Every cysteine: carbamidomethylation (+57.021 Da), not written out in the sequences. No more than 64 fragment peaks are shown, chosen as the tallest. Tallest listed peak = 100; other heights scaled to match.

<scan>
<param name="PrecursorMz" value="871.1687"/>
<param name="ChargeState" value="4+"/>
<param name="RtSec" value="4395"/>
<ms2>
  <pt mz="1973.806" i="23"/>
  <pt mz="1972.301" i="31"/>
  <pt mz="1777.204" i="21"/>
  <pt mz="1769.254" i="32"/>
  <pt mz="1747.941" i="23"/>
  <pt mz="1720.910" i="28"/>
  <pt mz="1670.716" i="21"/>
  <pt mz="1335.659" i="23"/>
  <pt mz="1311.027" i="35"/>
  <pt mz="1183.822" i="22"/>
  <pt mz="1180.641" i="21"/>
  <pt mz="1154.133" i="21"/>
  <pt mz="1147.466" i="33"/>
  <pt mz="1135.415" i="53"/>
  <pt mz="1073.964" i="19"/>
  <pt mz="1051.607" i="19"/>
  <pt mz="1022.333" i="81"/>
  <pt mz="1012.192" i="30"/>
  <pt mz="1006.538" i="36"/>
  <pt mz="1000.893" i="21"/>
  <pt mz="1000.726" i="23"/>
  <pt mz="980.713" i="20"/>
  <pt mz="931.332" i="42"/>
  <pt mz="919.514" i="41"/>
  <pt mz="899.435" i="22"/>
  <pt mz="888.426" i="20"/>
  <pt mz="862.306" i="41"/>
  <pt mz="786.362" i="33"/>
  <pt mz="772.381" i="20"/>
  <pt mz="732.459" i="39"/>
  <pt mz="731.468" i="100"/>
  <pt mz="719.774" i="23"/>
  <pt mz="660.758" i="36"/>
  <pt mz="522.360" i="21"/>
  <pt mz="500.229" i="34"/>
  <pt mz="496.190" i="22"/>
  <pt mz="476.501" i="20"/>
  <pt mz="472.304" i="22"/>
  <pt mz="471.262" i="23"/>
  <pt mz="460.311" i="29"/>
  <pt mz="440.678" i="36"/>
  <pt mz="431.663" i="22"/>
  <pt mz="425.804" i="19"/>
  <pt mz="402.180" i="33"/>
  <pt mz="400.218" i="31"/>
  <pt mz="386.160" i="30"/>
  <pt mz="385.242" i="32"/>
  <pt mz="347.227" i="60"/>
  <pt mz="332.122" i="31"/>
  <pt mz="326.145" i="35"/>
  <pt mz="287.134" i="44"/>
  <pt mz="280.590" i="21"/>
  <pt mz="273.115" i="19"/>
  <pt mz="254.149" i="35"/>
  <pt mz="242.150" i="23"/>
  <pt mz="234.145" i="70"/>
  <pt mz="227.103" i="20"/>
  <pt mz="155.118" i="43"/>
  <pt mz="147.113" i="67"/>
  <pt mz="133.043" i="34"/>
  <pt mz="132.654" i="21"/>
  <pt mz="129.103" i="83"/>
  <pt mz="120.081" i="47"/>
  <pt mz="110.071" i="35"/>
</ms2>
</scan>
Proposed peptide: [Acetyl]-KEAESCDCLQGFQLTHSLGGGTGSGMGTLLISK, 45% or [Acetyl]-KEAESCDCLQGFQLTHSLGGGTGSGMGTLLLSK, 45%
Explained peaks, taking the likeliest candidate:
110.071 → imm H
120.081 → imm F
129.103 → y1-H2O
133.043 → imm C(cam)
147.113 → y1
234.145 → y2
326.145 → internal THS
347.227 → y3
385.242 → internal GTLL
402.180 → internal CLQ
431.663 → b7²⁺
460.311 → y4
500.229 → b4
660.758 → b11²⁺
731.468 → y7
862.306 → b7
919.514 → y9
1006.538 → y10
1022.333 → b8
1073.964 → b18²⁺
1135.415 → b9
1335.659 → y15

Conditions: The sample was sourced from Homo sapiens. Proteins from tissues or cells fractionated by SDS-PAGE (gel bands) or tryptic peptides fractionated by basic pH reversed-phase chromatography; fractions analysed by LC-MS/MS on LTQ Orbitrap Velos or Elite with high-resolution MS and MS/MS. Conditions of this sample: clinical group: histologically normal; time: adult; material: spinal cord; extract: SDS-PAGE gel protein fractionation; method: gel fractionation, LTQ Orbitrap Elite; fraction: 13. The digestion used trypsin. Spectra were acquired by HCD fragmentation.